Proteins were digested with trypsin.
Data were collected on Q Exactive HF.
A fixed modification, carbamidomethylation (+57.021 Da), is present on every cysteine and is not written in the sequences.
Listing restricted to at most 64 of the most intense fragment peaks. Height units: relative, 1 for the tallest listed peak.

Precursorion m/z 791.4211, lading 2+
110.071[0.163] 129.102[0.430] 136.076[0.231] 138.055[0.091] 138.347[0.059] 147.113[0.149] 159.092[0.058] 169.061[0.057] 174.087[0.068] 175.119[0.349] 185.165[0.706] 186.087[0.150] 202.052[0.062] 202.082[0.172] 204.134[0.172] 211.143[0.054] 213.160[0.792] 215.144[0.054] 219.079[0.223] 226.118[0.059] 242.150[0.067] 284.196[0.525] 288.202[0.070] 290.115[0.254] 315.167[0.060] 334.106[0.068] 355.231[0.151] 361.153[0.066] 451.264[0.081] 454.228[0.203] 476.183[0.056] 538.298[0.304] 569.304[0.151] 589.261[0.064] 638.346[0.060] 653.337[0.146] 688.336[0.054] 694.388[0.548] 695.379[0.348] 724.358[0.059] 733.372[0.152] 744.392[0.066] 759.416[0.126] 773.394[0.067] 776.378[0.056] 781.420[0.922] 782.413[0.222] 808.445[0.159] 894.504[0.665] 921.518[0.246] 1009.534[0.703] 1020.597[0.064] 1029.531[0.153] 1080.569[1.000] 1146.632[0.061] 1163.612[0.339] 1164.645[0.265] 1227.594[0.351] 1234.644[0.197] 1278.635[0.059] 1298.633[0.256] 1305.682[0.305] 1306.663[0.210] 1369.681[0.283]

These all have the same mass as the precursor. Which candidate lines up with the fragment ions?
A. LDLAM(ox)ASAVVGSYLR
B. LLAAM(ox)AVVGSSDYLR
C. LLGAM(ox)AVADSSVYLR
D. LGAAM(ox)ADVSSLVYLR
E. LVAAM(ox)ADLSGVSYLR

Option E.

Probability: 99%
Annotation: y(1) (175.119); y(2) (288.202); y(3) (451.264); y(4) (538.298); y(6) (694.388); y(7) (781.420); y(8) (894.504); y(9) (1009.534); y(10) (1080.569); y(11) (1227.594); y(12) (1298.633); y(13) (1369.681); b(2) (213.160); b(3) (284.196); b(4) (355.231); b(7) (688.336); y(11)-CH4SO (1163.612); y(12)-CH4SO (1234.644); y(13)-CH4SO (1305.682); a(2) (185.165); parent-CH4SO++ (759.416); parent-H2O++ (782.413); AM(ox) internal (219.079); VAA internal (242.150); AAM(ox) internal (290.115); M(ox)AD internal (334.106); AAM(ox)A internal (361.153); Imm-Y (136.076)